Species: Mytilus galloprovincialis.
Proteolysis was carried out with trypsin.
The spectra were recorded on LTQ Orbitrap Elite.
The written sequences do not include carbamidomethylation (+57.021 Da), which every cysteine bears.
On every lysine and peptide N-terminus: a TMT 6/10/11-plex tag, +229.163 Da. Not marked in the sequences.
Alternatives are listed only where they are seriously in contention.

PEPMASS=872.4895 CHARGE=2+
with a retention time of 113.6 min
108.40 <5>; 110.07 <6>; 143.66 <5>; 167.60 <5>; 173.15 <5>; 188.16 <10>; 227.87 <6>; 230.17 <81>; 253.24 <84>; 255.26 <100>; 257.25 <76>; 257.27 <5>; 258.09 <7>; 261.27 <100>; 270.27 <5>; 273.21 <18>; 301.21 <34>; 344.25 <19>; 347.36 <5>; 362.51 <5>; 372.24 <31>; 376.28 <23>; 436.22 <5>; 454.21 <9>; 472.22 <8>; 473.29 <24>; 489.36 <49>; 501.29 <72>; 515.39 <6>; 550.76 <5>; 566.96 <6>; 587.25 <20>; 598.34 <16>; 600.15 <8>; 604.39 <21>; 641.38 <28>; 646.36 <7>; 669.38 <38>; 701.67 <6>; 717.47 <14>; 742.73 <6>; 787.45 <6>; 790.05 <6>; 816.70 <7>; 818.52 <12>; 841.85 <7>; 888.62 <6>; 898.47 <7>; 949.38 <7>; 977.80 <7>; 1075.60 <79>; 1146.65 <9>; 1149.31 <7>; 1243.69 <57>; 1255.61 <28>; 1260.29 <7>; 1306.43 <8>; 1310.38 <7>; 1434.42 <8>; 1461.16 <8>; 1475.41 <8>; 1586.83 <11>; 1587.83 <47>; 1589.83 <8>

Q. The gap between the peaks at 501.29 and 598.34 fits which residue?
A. The residue mass of proline (P) is 97.05, which matches the gap of 97.05.

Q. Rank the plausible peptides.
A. AAEPAPCTIDLK
Certainty: 99%
Close rivals: none

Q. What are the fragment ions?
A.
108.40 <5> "?"; 110.07 <6> "?"; 143.66 <5> "?"; 167.60 <5> "?"; 173.15 <5> "?"; 188.16 <10> "?"; 227.87 <6> "?"; 230.17 <81> "cleaved tag"; 253.24 <84> "?"; 255.26 <100> "?"; 257.25 <76> "?"; 257.27 <5> "?"; 258.09 <7> "PC internal"; 261.27 <100> "?"; 270.27 <5> "?"; 273.21 <18> "a1"; 301.21 <34> "b1"; 344.25 <19> "a2"; 347.36 <5> "?"; 362.51 <5> "?"; 372.24 <31> "b2"; 376.28 <23> "y1"; 436.22 <5> "?"; 454.21 <9> "?"; 472.22 <8> "PCTI internal"; 473.29 <24> "a3"; 489.36 <49> "y2"; 501.29 <72> "b3"; 515.39 <6> "?"; 550.76 <5> "?"; 566.96 <6> "?"; 587.25 <20> "PCTID internal"; 598.34 <16> "b4"; 600.15 <8> "?"; 604.39 <21> "y3"; 641.38 <28> "a5"; 646.36 <7> "?"; 669.38 <38> "b5"; 701.67 <6> "?"; 717.47 <14> "y4"; 742.73 <6> "?"; 787.45 <6> "?"; 790.05 <6> "?"; 816.70 <7> "?"; 818.52 <12> "y5"; 841.85 <7> "?"; 888.62 <6> "?"; 898.47 <7> "?"; 949.38 <7> "?"; 977.80 <7> "?"; 1075.60 <79> "y7"; 1146.65 <9> "y8"; 1149.31 <7> "?"; 1243.69 <57> "y9"; 1255.61 <28> "b10"; 1260.29 <7> "?"; 1306.43 <8> "?"; 1310.38 <7> "?"; 1434.42 <8> "?"; 1461.16 <8> "?"; 1475.41 <8> "?"; 1586.83 <11> "?"; 1587.83 <47> "?"; 1589.83 <8> "?"

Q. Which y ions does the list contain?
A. y1, y2, y3, y4, y5, y7, y8 and y9.